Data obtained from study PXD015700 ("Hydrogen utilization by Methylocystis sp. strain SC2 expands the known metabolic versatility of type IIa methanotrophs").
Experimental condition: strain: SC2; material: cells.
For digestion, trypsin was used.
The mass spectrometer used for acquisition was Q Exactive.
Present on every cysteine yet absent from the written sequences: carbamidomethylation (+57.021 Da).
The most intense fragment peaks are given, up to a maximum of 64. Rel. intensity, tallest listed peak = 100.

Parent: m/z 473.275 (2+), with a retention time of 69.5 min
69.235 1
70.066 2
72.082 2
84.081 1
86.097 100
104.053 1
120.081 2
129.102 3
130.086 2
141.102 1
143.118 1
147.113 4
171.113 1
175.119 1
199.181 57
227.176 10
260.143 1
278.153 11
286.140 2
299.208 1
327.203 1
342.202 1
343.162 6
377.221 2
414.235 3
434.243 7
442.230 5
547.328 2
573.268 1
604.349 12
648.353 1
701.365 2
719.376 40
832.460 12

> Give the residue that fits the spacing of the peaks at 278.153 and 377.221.
That is a gap of 99.068, so it matches valine (V) (residue mass 99.068).

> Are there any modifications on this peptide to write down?
No reportable modification.

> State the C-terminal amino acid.
K (lysine).

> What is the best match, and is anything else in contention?
LLDGLGVMK
Estimated confidence: confident, 99%
Other contenders: none

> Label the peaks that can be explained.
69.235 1 n/a
70.066 2 n/a
72.082 2 Imm-V
84.081 1 Imm-K-NH3
86.097 100 Imm-L/I
104.053 1 Imm-M
120.081 2 n/a
129.102 3 y1-H2O
130.086 2 y1-NH3
141.102 1 n/a
143.118 1 internal GL-CO
147.113 4 y1
171.113 1 internal GL
175.119 1 n/a
199.181 57 a2
227.176 10 b2
260.143 1 y2-H2O
278.153 11 y2
286.140 2 internal LDG
299.208 1 n/a
327.203 1 internal GLGV
342.202 1 b3
343.162 6 internal DGLG
377.221 2 y3
414.235 3 n/a
434.243 7 y4
442.230 5 n/a
547.328 2 y5
573.268 1 n/a
604.349 12 y6
648.353 1 n/a
701.365 2 y7-H2O
719.376 40 y7
832.460 12 y8

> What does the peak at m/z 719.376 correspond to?
The signal at m/z 719.376 corresponds to y7, namely the last 7 residues (DGLGVMK), charge 1+.

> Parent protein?
Small ribosomal subunit protein bS16 (rpsP, A0A3G8M7C3, Methylocystis rosea), residues 76 to 84.

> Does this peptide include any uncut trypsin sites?
No missed cleavages.

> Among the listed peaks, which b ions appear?
b2 and b3.